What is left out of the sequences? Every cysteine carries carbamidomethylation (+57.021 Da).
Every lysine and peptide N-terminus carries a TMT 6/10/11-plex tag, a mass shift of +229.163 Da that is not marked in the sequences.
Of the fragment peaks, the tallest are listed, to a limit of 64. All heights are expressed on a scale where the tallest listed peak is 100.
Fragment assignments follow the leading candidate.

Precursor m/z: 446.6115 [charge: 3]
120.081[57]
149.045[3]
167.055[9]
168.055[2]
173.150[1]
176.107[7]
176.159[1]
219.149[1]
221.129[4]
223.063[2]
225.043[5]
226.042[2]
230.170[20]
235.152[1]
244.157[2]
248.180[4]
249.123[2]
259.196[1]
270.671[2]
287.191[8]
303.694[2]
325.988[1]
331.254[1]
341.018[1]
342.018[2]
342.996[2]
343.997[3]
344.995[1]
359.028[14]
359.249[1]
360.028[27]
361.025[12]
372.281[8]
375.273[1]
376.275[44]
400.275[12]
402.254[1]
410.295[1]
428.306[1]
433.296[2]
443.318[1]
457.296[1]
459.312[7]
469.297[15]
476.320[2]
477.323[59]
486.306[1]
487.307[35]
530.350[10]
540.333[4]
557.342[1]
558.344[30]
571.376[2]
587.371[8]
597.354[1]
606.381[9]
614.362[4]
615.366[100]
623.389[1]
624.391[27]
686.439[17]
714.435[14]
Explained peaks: 120.081: Imm-F, 221.129: internal FT-CO, 230.170: whole tag, 249.123: internal FT, 259.196: a1, 287.191: b1, 303.694: y3-H2O(2+), 359.249: y1-NH3, 372.281: a2, 376.275: y1, 400.275: b2, 459.312: a3, 469.297: b3-H2O, 477.323: y2, 487.307: b3, 530.350: a4, 540.333: b4-H2O, 558.344: b4, 587.371: a5, 597.354: b5-H2O, 606.381: y3-H2O, 615.366: b5, 624.391: y3, 686.439: a6, 714.435: b6
Proposed sequence: GLSAGVFTK - 0.99
Formula: C56[13C]8H106N12[15N]2O16 | Error: +0.5 ppm | Cleavages seen: 8 of 8 | Protein: Aldehyde dehydrogenase 1A1 (ALDH1A1, P00352) | Organism: Homo sapiens | Termini: one end was not made by the enzyme

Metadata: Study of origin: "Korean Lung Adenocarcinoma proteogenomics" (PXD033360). The sample was obtained from Homo sapiens. Recorded for this sample: material: lung tissue; clinical group: never-smoker lung adenocarcinoma without EGFR or ALK alteration; extract: tryptic peptides, high-pH reversed-phase fraction, global proteome; fraction: 23. Enzyme: trypsin. The mass spectrometer used was Q Exactive, with HCD as the fragmentation method.